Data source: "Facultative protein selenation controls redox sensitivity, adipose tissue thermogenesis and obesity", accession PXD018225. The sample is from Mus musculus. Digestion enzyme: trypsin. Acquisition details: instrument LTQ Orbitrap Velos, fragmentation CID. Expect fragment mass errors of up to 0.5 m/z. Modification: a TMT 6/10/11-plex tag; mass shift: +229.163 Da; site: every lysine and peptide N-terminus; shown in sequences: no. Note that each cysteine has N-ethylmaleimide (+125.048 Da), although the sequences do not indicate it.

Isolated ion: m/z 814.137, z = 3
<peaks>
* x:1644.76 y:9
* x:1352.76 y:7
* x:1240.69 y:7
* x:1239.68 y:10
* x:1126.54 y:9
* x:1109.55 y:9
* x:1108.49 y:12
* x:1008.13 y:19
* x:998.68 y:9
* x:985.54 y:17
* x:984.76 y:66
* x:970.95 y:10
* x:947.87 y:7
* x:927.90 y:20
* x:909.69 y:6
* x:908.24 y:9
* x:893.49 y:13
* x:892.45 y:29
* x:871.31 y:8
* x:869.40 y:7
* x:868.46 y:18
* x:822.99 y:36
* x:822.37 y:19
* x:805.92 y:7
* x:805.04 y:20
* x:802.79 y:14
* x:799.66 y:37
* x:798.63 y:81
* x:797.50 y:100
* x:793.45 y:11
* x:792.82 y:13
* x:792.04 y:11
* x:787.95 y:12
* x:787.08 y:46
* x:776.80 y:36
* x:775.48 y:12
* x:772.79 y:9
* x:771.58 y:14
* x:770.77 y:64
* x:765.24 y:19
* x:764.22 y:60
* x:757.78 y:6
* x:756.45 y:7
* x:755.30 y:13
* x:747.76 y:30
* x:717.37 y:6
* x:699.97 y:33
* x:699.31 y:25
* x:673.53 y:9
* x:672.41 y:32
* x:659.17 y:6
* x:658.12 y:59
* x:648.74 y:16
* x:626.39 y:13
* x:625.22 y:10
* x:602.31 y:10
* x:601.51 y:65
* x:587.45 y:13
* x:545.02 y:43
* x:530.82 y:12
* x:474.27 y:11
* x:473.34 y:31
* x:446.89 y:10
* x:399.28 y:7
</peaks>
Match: VAPEEHPVLLT(fo)EAPLNPK (confidence 85%)
Chemical formula: C106[13C]8H184N24[15N]2O32; Monoisotopic mass: 2439.3779 Da; Bonds covered: 11 of 17; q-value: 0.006; Observed mass: 2439.389 Da; Order taken from the database: V1-E4, P7-V8, T11-E12, P17-K18
Annotation: 473.34 y2+, 587.45 y3+, 797.50 y5+, 399.28 y5++, 868.46 y6+, 1126.54 y8+, 1239.68 y9+, 1352.76 y10+, 908.24 y14++, 626.39 b4+, 755.30 b5+, 892.45 b6+, 446.89 b6++, 545.02 b8++, 601.51 b9++, 658.12 b10++, 787.08 b12++, 822.37 b13++, 871.31 b14++, 927.90 b15++, 984.76 b16++, 717.37 y11-H2O++, 648.74 y15+++ or b10-H2O++, 474.27 y2+ iso1, 756.45 b5+ iso1, 869.40 y6+ iso1, 893.49 b6+ iso1, 1240.69 y9+ iso1